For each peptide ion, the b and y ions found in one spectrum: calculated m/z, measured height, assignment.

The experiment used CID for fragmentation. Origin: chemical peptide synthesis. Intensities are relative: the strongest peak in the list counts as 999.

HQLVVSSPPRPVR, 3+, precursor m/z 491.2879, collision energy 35
175.119 : 15 y1,
186.124 : 8 y3^2,
239.642 : 1 b4^2,
264.174 : 1 y4^2,
266.125 : 125 b2,
274.187 : 2 y2,
289.176 : 2 b5^2,
332.692 : 2 b6^2,
361.227 : 79 y6^2,
371.240 : 12 y3,
376.208 : 4 b7^2,
379.209 : 35 b3,
404.743 : 23 y7^2,
424.735 : 4 b8^2,
448.259 : 62 y8^2,
473.261 : 67 b9^2,
478.277 : 41 b4,
497.793 : 52 y9^2,
527.341 : 2 y4,
547.327 : 284 y10^2,
551.312 : 4 b10^2,
577.346 : 19 b5,
599.838 : 3 b11^2,
603.870 : 999 y11^2,
624.394 : 5 y5,
649.372 : 39 b12^2,
667.899 : 700 y12^2,
721.447 : 9 y6,
751.410 : 5 b7,
808.479 : 4 y7,
895.511 : 4 y8,
994.579 : 1 y9,
1093.648 : 1 y10

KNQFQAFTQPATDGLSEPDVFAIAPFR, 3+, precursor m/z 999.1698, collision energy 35
302.184 : 1 y5^2,
322.187 : 1 y2,
323.669 : 3 b5^2,
359.188 : 7 b6^2,
371.204 : 4 b3,
411.237 : 1 y7^2,
419.240 : 116 y3,
483.246 : 6 b8^2,
490.277 : 327 y4,
518.272 : 10 b4,
518.285 : 10 y9^2,
547.275 : 9 b9^2,
566.811 : 64 y10^2,
595.801 : 8 b10^2,
603.361 : 81 y5,
631.320 : 15 b11^2,
631.332 : 15 y11^2,
646.331 : 32 b5,
674.398 : 103 y6,
681.844 : 15 b12^2,
717.368 : 56 b6,
731.390 : 21 y13^2,
739.357 : 25 b13^2,
759.901 : 18 y14^2,
767.868 : 24 b14^2,
817.415 : 34 y15^2,
821.467 : 141 y7,
824.410 : 159 b15^2,
864.436 : 110 b7,
867.926 : 189 b16^2,
867.938 : 189 y16^2,
903.457 : 9 y17^2,
920.535 : 28 y8,
932.447 : 323 b17^2,
951.983 : 999 y18^2,
965.484 : 83 b8,
980.974 : 19 b18^2,
1016.013 : 10 y19^2,
1035.562 : 15 y9,
1038.487 : 23 b19^2,
1066.537 : 89 y20^2,
1088.021 : 63 b20^2,
1093.542 : 563 b9,
1132.615 : 692 y10,
1140.071 : 40 y21^2,
1161.556 : 84 b21^2,
1175.589 : 55 y22^2,
1190.595 : 8 b10,
1197.074 : 68 b22^2,
1239.619 : 39 y23^2,
1253.616 : 383 b23^2,
1261.632 : 199 b11,
1261.658 : 199 y11,
1289.135 : 211 b24^2,
1337.661 : 12 b25^2,
1348.690 : 248 y12,
1362.680 : 51 b12,
1377.182 : 8 y25^2,
1411.195 : 11 b26^2,
1461.774 : 31 y13,
1477.707 : 21 b13,
1518.795 : 44 y14,
1534.729 : 16 b14,
1633.822 : 40 y15,
1647.812 : 13 b15,
1734.845 : 26 b16,
1734.870 : 26 y16,
1805.907 : 2 y17,
1863.887 : 34 b17,
1902.960 : 11 y18,
1960.940 : 1 b18

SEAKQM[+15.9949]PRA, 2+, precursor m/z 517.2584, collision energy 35
217.082 : 53 b2,
246.156 : 6 y2,
288.119 : 27 b3,
343.209 : 128 y3,
346.158 : 6 b6^2,
373.703 : 118 y6^2,
409.221 : 999 y7^2,
416.214 : 93 b4,
472.735 : 97 b8^2,
473.742 : 28 y8^2,
490.244 : 185 y4,
544.273 : 56 b5,
618.303 : 366 y5,
691.308 : 34 b6,
746.398 : 56 y6,
788.361 : 4 b7,
817.435 : 67 y7,
946.477 : 1 y8

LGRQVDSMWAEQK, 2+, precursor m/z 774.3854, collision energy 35
275.171 : 71 y2,
327.214 : 54 b3,
335.188 : 3 b6^2,
396.689 : 12 y6^2,
404.214 : 28 y3,
440.205 : 16 y7^2,
444.224 : 12 b8^2,
455.272 : 33 b4,
475.251 : 127 y4,
537.263 : 27 b9^2,
547.253 : 39 y9^2,
554.341 : 79 b5,
572.782 : 42 b10^2,
611.282 : 30 y10^2,
637.303 : 56 b11^2,
661.330 : 157 y5,
669.368 : 829 b6,
689.333 : 135 y11^2,
701.333 : 95 b12^2,
717.843 : 66 y12^2,
756.400 : 999 b7,
792.371 : 41 y6,
879.403 : 606 y7,
887.440 : 188 b8,
994.430 : 93 y8,
1073.520 : 290 b9,
1093.498 : 34 y9,
1144.557 : 282 b10,
1221.557 : 33 y10,
1273.599 : 457 b11,
1401.658 : 141 b12,
1434.679 : 4 y12

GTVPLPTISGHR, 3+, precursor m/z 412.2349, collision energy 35
159.076 : 38 b2,
175.119 : 48 y1,
185.103 : 13 y3^2,
258.145 : 35 b3,
285.161 : 6 y5^2,
312.178 : 8 y2,
355.198 : 3 b4,
369.199 : 13 y3,
384.212 : 30 y7^2,
440.754 : 3 y8^2,
456.231 : 6 y4,
468.282 : 4 b5,
489.280 : 999 y9^2,
530.793 : 2 b11^2,
538.814 : 200 y10^2,
565.334 : 3 b6,
569.315 : 6 y5,
589.338 : 1 y11^2,
666.382 : 30 b7,
670.363 : 1 y6,
767.416 : 7 y7,
779.466 : 1 b8

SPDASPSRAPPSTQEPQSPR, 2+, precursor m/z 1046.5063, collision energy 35
300.119 : 3 b3,
359.204 : 9 y3,
371.156 : 4 b4,
458.188 : 8 b5,
487.262 : 8 y4,
532.262 : 6 b11^2,
555.241 : 6 b6,
563.778 : 1 y10^2,
584.315 : 444 y5,
626.302 : 2 b13^2,
642.273 : 6 b7,
647.823 : 5 y12^2,
690.331 : 3 b14^2,
713.358 : 21 y6,
725.873 : 10 y13^2,
754.852 : 9 b15^2,
769.390 : 3 y14^2,
798.374 : 85 b8,
803.379 : 18 b16^2,
817.916 : 78 y15^2,
841.416 : 83 y7,
861.432 : 69 y16^2,
867.408 : 15 b17^2,
869.411 : 106 b9,
942.464 : 25 y8,
954.464 : 999 y18^2,
959.451 : 6 b19^2,
966.464 : 12 b10,
1002.990 : 32 y19^2,
1029.496 : 160 y9,
1063.517 : 5 b11,
1126.549 : 38 y10,
1150.549 : 13 b12,
1223.601 : 394 y11,
1251.596 : 16 b13,
1294.639 : 140 y12,
1379.655 : 23 b14,
1450.740 : 4 y13,
1508.698 : 313 b15,
1634.824 : 1 y15,
1733.809 : 16 b17,
1792.894 : 1 y17,
1820.841 : 16 b18,
1917.894 : 3 b19

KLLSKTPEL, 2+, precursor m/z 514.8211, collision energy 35
242.186 : 130 b2,
261.145 : 15 y2,
285.702 : 3 b5^2,
294.174 : 3 y5^2,
355.270 : 123 b3,
358.197 : 400 y3,
384.753 : 33 b7^2,
394.232 : 20 y7^2,
442.302 : 103 b4,
449.274 : 559 b8^2,
450.774 : 12 y8^2,
459.245 : 230 y4,
570.397 : 180 b5,
587.340 : 95 y5,
671.445 : 179 b6,
674.372 : 411 y6,
768.498 : 24 b7,
787.456 : 999 y7,
897.540 : 37 b8,
900.540 : 724 y8

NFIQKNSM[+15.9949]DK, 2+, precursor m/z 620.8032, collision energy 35
262.119 : 511 b2,
262.140 : 511 y2,
316.182 : 96 b5^2,
369.676 : 10 y6^2,
373.203 : 10 b6^2,
375.203 : 731 b3,
409.175 : 58 y3,
433.705 : 50 y7^2,
496.207 : 198 y4,
503.261 : 75 b4,
547.750 : 71 b9^2,
563.782 : 268 y9^2,
610.250 : 462 y5,
631.356 : 41 b5,
738.345 : 785 y6,
745.399 : 106 b6,
832.431 : 91 b7,
866.404 : 999 y7,
979.467 : 786 b8,
979.488 : 786 y8,
1094.494 : 233 b9,
1126.556 : 4 y9

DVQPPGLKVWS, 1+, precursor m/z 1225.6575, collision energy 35
343.161 : 1 b3,
391.198 : 1 y3,
440.214 : 2 b4,
519.293 : 30 y4,
537.267 : 2 b5,
594.288 : 4 b6,
632.377 : 8 y5,
689.398 : 26 y6,
707.372 : 84 b7,
786.451 : 47 y7,
835.467 : 23 b8,
883.504 : 999 y8,
934.536 : 305 b9,
1011.562 : 11 y9,
1110.631 : 93 y10,
1120.615 : 263 b10

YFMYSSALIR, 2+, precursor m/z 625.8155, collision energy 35
175.119 : 1 y1,
280.182 : 1 y5^2,
288.203 : 57 y2,
311.139 : 404 b2,
401.287 : 74 y3,
405.229 : 1 y7^2,
442.180 : 201 b3,
470.750 : 72 y8^2,
472.324 : 75 y4,
544.284 : 34 y9^2,
559.356 : 140 y5,
605.243 : 128 b4,
646.388 : 457 y6,
692.275 : 49 b5,
779.307 : 24 b6,
809.452 : 612 y7,
850.344 : 31 b7,
940.492 : 999 y8,
963.428 : 48 b8,
1076.512 : 63 b9,
1087.560 : 29 y9

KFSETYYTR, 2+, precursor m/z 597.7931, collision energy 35
175.119 : 10 y1,
246.626 : 2 b4^2,
276.167 : 115 y2,
276.171 : 115 b2,
297.150 : 1 b5^2,
301.650 : 2 y4^2,
352.174 : 1 y5^2,
363.203 : 13 b3,
378.682 : 1 b6^2,
416.695 : 1 y6^2,
439.230 : 85 y3,
492.245 : 38 b4,
510.737 : 5 b8^2,
533.746 : 16 y8^2,
593.293 : 1 b5,
602.293 : 67 y4,
703.341 : 290 y5,
756.356 : 24 b6,
832.384 : 172 y6,
919.416 : 999 y7,
919.420 : 999 b7,
1020.467 : 28 b8,
1066.484 : 992 y8

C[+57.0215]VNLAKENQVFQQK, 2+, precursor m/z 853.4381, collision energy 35
260.106 : 58 b2,
275.171 : 105 y2,
374.149 : 467 b3,
403.230 : 142 y3,
408.208 : 32 b7^2,
465.229 : 76 b8^2,
487.233 : 300 b4,
529.258 : 55 b9^2,
550.298 : 556 y4,
558.270 : 245 b5,
574.807 : 208 y9^2,
610.325 : 117 y10^2,
649.367 : 303 y5,
652.327 : 102 b11^2,
666.867 : 74 y11^2,
686.365 : 72 b6,
716.356 : 138 b12^2,
723.889 : 475 y12^2,
773.423 : 90 y13^2,
777.425 : 145 y6,
780.385 : 162 b13^2,
815.408 : 251 b7,
891.468 : 493 y7,
929.451 : 121 b8,
1020.511 : 842 y8,
1057.510 : 164 b9,
1148.606 : 999 y9,
1156.578 : 454 b10,
1219.643 : 670 y10,
1303.646 : 314 b11,
1332.727 : 132 y11,
1431.705 : 204 b12,
1446.770 : 169 y12,
1545.838 : 12 y13,
1559.763 : 222 b13

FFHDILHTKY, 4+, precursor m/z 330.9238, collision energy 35
155.592 : 1 y2^2,
182.081 : 23 y1,
183.432 : 15 y4^3,
206.116 : 3 y3^2,
216.605 : 59 b3^2,
258.822 : 4 y6^3,
274.119 : 58 b4^2,
274.645 : 58 y4^2,
295.144 : 45 b2,
297.164 : 5 y7^3,
304.157 : 81 b7^3,
310.176 : 13 y2,
330.661 : 8 b5^2,
331.187 : 8 y5^2,
337.840 : 2 b8^3,
342.850 : 33 y8^3,
380.538 : 99 b9^3,
387.729 : 26 y6^2,
391.873 : 999 y9^3,
411.224 : 39 y3,
432.203 : 25 b3,
445.243 : 43 y7^2,
455.732 : 4 b7^2,
506.256 : 22 b8^2,
513.772 : 18 y8^2,
547.230 : 10 b4,
548.283 : 14 y4,
570.303 : 1 b9^2,
660.314 : 2 b5,
661.367 : 2 y5,
773.398 : 1 b6